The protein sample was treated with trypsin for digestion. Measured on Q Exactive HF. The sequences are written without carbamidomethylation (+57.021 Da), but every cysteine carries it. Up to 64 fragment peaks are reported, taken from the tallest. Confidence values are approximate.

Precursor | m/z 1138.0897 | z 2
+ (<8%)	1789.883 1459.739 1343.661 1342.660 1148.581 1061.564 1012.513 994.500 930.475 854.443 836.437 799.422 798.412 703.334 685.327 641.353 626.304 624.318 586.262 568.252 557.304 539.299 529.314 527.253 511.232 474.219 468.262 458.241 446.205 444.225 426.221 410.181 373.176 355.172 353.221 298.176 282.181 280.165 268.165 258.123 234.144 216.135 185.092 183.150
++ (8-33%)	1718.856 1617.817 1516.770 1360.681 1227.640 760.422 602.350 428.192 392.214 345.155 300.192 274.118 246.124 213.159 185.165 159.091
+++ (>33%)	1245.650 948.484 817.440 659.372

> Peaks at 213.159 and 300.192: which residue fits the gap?
The two peaks differ by 87.033; this matches serine (S), residue mass 87.032.

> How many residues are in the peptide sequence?
23 amino acid residues.

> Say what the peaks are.
159.091 → immonium W
185.092 → internal PS
185.165 → a2
213.159 → b2
216.135 → y2-H2O
234.144 → y2
246.124 → internal SW-CO
258.123 → internal WA
268.165 → internal GPI
274.118 → internal SW
280.165 → internal PSI-H2O
282.181 → b3-H2O
298.176 → internal PSI
300.192 → b3
345.155 → internal SWA
392.214 → y4
444.225 → internal VSWA
446.205 → internal SWAT
468.262 → b4-H2O
529.314 → a5
539.299 → b5-H2O
557.304 → b5
602.350 → y6
641.353 → y7-H2O
659.372 → y7
760.422 → y8
798.412 → b8-H2O
799.422 → y9-H2O
817.440 → y9
930.475 → y10-H2O
948.484 → y10
1012.513 → b10-H2O
1061.564 → y11
1148.581 → y12
1227.640 → y13-H2O
1245.650 → y13
1342.660 → y14-H2O
1343.661 → y14-NH3
1360.681 → y14
1459.739 → y15
1516.770 → y16
1617.817 → y17
1718.856 → y18
1789.883 → y19

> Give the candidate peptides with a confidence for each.
IVSWATTGVDPSIMGTGPISASK, confident

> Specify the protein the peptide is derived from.
Beta-ketothiolase (SAMN04488557_2762, A0A1I7NQC3, Hyphomicrobium facile), residues 279 to 301; number of other genes with the same peptide: 1.